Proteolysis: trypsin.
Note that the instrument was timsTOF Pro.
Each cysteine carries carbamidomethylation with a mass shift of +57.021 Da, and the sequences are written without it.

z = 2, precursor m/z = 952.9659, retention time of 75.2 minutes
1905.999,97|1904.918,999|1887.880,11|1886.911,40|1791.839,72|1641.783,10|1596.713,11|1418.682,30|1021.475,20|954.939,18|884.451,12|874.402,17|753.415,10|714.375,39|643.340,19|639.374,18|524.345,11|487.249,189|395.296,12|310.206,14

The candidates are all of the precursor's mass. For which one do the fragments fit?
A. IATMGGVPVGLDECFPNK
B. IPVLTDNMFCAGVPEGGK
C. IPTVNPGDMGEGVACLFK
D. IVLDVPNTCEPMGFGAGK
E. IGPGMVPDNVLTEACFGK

B, that is, IPVLTDNMFCAGVPEGGK.

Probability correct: 0.99
What each peak is:
1904.918,parent+
487.249,y5+
1791.839,y17+
714.375,y8+
1418.682,b13+
1021.475,y10+
643.340,y7+
639.374,b6+
874.402,y9+
310.206,b3+
884.451,b8+
524.345,b5+
753.415,b7+